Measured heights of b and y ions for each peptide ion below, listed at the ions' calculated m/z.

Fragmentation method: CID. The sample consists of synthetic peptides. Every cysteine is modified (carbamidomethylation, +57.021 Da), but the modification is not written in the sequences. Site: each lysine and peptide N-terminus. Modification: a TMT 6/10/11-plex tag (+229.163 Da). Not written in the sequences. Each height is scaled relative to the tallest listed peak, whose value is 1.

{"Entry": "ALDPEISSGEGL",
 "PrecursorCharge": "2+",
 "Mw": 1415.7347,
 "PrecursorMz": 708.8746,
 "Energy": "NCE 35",
 "mzs": [301.207,318.166,375.187,414.291,462.219,529.318,549.251,626.371,662.336,755.414,868.498,888.431,955.530,1003.458,1042.562,1099.583,1116.542,1228.626],
 "intensities": [0.04,0.02,0.06,0.09,0.17,0.21,0.57,0.02,0.10,0.16,1.00,0.12,0.38,0.06,0.19,0.09,0.01,0.05],
 "ann": ["b1+","y3+","y4+","b2+","y5+","b3+","y6+","b4+","y7+","b5+","b6+","y9+","b7+","y10+","b8+","b9+","y11+","b10+"]}

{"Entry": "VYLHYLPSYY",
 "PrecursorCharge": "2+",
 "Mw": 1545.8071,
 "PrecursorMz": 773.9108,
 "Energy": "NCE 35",
 "mzs": [345.145,432.177,453.258,492.302,509.800,529.229,558.326,601.842,605.386,642.313,683.374,742.445,905.508,942.436,1018.592],
 "intensities": [0.10,0.01,0.15,0.02,0.18,0.47,0.03,0.07,0.07,0.09,0.05,0.14,0.24,0.01,1.00],
 "ann": ["y2+","y3+","b5++","b2+","b6++","y4+","b7++","b8++","b3+","y5+","b9++","b4+","b5+","y7+","b6+"]}

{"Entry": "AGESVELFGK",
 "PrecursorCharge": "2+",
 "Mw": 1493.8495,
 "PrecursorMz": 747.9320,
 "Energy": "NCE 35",
 "mzs": [301.207,358.229,376.276,433.297,487.271,569.321,574.303,580.366,673.372,693.450,802.414,822.492,915.498,921.561,1008.593,1062.567,1119.588,1137.635,1194.657],
 "intensities": [0.19,0.12,0.26,0.66,0.70,0.01,0.43,0.77,0.44,0.83,1.00,0.63,0.65,0.27,0.79,0.53,0.21,0.18,0.39],
 "ann": ["b1+","b2+","y1+","y2+","b3+","y8++","b4+","y3+","b5+","y4+","b6+","y5+","b7+","y6+","y7+","b8+","b9+","y8+","y9+"]}

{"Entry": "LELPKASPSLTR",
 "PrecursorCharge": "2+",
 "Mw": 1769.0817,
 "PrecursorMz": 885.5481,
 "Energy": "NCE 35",
 "mzs": [276.167,330.687,343.254,389.251,472.297,544.835,555.868,573.336,585.381,593.361,599.384,649.903,660.367,682.434,691.426,714.425,731.405,747.968,798.492,1039.692,1088.662,1110.729,1185.715,1197.761,1294.813,1298.799,1381.846,1427.842,1494.930,1595.977],
 "intensities": [0.01,0.01,0.17,0.01,0.71,0.01,0.08,0.20,0.48,0.31,0.04,0.33,0.16,0.03,0.08,0.17,0.16,0.07,0.13,0.09,0.04,0.14,1.00,0.13,0.01,0.45,0.01,0.24,0.04,0.16],
 "ann": ["y2+","y6++","b1+","y3+","b2+","y8++","b6++","y5+","b3+","y9++","b7++","y10++","y6+","b4+","b9++","y11++","y7+","b10++","b11++","b5+","y8+","b6+","y9+","b7+","b8+","y10+","b9+","y11+","b10+","b11+"]}

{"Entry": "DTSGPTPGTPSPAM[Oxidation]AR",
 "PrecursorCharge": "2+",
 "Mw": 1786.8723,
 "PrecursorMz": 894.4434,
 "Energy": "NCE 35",
 "mzs": [345.197,446.245,464.229,500.748,533.277,561.281,590.298,599.798,648.313,687.351,722.348,745.366,788.399,846.414,903.435,942.473,1000.488,1043.521,1101.536,1198.589,1227.605,1255.610,1342.642,1395.695,1443.690,1542.731,1613.768],
 "intensities": [0.43,0.12,0.01,0.03,0.24,0.11,0.39,0.01,0.01,0.06,0.03,0.42,1.00,0.11,0.03,0.14,0.69,0.56,0.03,0.22,0.22,0.19,0.11,0.06,0.35,0.04,0.06],
 "ann": ["b1+","b2+","y4+","y10++","b3+","y5+","b4+","y12++","y6+","b5+","y15++","y7+","b6+","y8+","y9+","b8+","y10+","b9+","y11+","y12+","b11+","y13+","y14+","b13+","y15+","b14+","b15+"]}

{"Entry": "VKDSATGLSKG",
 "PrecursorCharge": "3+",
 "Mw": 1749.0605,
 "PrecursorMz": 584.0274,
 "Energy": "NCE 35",
 "mzs": [329.239,343.752,401.265,433.297,444.781,475.279,480.300,520.329,530.824,532.793,559.335,615.877,633.413,659.393,686.497,690.435,711.422,791.482,801.523,838.021,862.520,888.555,949.552,959.593,1064.578,1230.746],
 "intensities": [0.06,0.06,1.00,0.07,0.14,0.01,0.21,0.30,0.15,0.03,0.46,0.25,0.08,0.11,0.01,0.22,0.17,0.17,0.05,0.01,0.05,0.01,0.39,0.02,0.02,0.02],
 "ann": ["b1+","b2++","b3++","y2+","b4++","y8++","b5++","y3+","b6++","y9++","b7++","b8++","y4+","b9++","b2+","y5+","y10++","y6+","b3+","b10++","y7+","b4+","y8+","b5+","y9+","b8+"]}

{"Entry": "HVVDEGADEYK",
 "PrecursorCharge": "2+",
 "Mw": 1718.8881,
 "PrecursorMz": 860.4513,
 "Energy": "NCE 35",
 "mzs": [367.229,376.276,466.298,539.339,565.366,668.382,680.393,783.409,809.435,866.457,911.467,937.494,1040.510,1052.521,1155.537,1181.564,1254.605,1344.627,1353.674],
 "intensities": [0.27,0.13,0.28,0.21,0.22,0.60,1.00,0.17,0.23,0.03,0.31,0.07,0.68,0.47,0.30,0.11,0.35,0.05,0.27],
 "ann": ["b1+","y1+","b2+","y2+","b3+","y3+","b4+","y4+","b5+","b6+","y6+","b7+","y7+","b8+","y8+","b9+","y9+","b10+","y10+"]}

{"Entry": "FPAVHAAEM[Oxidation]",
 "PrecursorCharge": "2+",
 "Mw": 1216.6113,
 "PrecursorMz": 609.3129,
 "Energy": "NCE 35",
 "mzs": [295.096,366.133,377.239,391.232,426.750,437.170,462.269,526.790,545.328,574.229,644.397,673.297,781.456,841.387,852.493,923.530,1052.573],
 "intensities": [0.04,0.04,0.08,0.30,0.40,0.07,0.41,1.00,0.05,0.09,0.27,0.02,0.24,0.07,0.17,0.12,0.02],
 "ann": ["y2+","y3+","b1+","b5++","b6++","y4+","b7++","b8++","b3+","y5+","b4+","y6+","b5+","y8+","b6+","b7+","b8+"]}